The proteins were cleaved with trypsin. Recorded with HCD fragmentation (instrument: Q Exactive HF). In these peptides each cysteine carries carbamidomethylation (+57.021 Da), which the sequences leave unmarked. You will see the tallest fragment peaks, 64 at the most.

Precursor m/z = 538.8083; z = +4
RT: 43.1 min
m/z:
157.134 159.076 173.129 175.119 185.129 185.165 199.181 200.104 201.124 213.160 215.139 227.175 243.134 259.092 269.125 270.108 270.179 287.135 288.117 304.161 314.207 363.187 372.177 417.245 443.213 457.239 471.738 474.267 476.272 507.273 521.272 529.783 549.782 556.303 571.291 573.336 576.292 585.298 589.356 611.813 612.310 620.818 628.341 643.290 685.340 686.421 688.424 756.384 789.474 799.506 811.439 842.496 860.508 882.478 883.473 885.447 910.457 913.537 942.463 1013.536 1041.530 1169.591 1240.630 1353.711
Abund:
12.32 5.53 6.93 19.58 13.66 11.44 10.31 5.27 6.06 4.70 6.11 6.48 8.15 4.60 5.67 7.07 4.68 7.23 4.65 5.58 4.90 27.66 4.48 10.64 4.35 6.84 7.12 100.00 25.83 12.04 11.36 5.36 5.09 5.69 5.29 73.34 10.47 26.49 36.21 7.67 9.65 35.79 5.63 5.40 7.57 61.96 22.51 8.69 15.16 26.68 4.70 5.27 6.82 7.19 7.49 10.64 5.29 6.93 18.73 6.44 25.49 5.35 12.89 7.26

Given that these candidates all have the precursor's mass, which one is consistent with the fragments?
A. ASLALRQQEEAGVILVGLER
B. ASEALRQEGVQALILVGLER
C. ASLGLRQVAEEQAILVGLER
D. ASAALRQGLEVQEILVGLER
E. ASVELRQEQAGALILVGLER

Answer: B (ASEALRQEGVQALILVGLER).

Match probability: 99%
Ion assignments: 157.134 = int. AL-CO, 159.076 = b2+, 175.119 = y1+, 185.129 = int. AL, 185.165 = int. LV-CO, 199.181 = int. LI-CO, 200.104 = int. QA, 213.160 = int. LV, 215.139 = int. LE-CO, 227.175 = int. LI, 243.134 = int. LE, 270.108 = b3-H2O+, 270.179 = int. LVG, 287.135 = y2-NH3+, 288.117 = b3+, 304.161 = y2+, 417.245 = y3+, 457.239 = y4-NH3+, 471.738 = b9++, 474.267 = y4+, 521.272 = b10++, 556.303 = y5-NH3+, 573.336 = y5+, 576.292 = b11-H2O++, 585.298 = b11++, 611.813 = b12-H2O++, 612.310 = b12-NH3++, 620.818 = b12++, 628.341 = b6+, 686.421 = y6+, 799.506 = y7+, 885.447 = b8+, 942.463 = b9+, 1013.536 = a10+, 1041.530 = b10+, 1169.591 = b11+, 1240.630 = b12+, 1353.711 = b13+